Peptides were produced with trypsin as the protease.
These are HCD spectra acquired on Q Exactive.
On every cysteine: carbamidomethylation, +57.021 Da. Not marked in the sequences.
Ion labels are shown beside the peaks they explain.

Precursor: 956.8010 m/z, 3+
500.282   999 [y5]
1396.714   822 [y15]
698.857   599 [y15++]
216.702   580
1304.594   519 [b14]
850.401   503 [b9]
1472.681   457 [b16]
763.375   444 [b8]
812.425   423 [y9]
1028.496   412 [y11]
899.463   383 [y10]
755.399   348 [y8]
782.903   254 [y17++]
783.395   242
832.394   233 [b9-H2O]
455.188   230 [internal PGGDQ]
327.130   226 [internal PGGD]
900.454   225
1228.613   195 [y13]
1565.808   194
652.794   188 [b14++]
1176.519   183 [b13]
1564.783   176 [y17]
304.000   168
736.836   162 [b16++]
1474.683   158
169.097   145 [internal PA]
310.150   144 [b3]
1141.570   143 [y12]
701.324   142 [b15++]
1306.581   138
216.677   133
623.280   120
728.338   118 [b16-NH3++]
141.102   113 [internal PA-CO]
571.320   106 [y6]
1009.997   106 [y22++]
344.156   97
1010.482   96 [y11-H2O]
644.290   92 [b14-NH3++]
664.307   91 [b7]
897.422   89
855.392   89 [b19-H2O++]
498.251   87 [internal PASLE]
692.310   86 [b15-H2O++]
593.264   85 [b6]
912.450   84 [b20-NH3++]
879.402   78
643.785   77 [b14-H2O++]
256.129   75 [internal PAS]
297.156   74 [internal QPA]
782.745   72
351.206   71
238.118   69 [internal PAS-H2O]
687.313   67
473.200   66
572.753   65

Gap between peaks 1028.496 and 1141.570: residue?
With a residue mass of 113.084, leucine or isoleucine (L/I) matches the gap of 113.074.

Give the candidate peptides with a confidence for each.
TAHPADAVSPGGDQPAPASLESGPSAPGAQK
P(correct): 0.99

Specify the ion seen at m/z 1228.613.
The ion y13 accounts for m/z 1228.613: the last 13 residues (SLESGPSAPGAQK), charge 1+.

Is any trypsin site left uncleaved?
The peptide contains none.